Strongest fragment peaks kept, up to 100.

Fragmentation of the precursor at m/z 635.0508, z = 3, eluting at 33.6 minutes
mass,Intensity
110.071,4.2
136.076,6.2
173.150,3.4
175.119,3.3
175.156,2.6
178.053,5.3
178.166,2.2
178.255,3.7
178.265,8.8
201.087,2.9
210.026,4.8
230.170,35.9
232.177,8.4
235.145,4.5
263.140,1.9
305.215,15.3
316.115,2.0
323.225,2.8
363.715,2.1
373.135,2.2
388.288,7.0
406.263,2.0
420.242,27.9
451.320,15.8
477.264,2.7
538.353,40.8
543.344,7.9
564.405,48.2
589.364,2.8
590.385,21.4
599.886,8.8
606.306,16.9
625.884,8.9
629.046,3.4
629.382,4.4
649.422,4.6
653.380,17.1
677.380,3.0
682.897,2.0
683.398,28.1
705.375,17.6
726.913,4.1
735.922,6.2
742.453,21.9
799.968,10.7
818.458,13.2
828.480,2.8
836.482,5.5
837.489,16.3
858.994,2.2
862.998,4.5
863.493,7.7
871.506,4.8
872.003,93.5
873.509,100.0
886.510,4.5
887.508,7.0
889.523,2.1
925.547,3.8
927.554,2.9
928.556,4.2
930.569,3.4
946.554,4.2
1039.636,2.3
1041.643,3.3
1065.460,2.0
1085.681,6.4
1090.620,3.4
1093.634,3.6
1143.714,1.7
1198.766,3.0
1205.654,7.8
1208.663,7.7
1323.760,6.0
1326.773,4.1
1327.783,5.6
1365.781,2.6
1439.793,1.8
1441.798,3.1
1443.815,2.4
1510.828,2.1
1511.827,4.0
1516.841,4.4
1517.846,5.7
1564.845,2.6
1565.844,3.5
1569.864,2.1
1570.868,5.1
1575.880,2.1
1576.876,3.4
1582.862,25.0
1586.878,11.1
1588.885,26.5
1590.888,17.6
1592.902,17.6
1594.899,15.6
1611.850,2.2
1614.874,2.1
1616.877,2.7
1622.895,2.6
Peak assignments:
- y2, 538.353
- b7^2+, 683.398
- b1, 420.242
- y8^2+, 742.453
- b4, 705.375
- y3, 653.380
- b3, 606.306
- y1, 451.320
- whole tag, 305.215
- b5, 818.458
- b6^2+, 625.884
- y5^2+, 599.886
- y4^2+, 543.344
- y4, 1085.681
- y6^2+, 649.422
- precursor-H2O^3+ isotope, 629.382
- b8^2+, 726.913
- precursor-H2O^3+, 629.046
- y5, 1198.766
- a4, 677.380
- b2, 477.264
- b7, 1365.781
Ranking:
1) (+304.21)-DGEVIK(+304.21)DSK(+304.21) | 0.99
Modified residues: a TMTpro tag on the N-terminus, a TMTpro tag on K6 and a TMTpro tag on K9; Elemental formula: C65[13C]21H146N14[15N]6O26; Theoretical neutral mass: 1902.1244 Da; Cleavages seen: 8 of 8; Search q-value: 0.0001; Stretches of unproven order: none

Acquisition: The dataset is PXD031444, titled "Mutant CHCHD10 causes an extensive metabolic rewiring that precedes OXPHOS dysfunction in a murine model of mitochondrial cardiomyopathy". Source organism: Mus musculus. Sample conditions: material: heart. Protease used: trypsin. Run on Orbitrap Fusion Lumos, fragmented with HCD.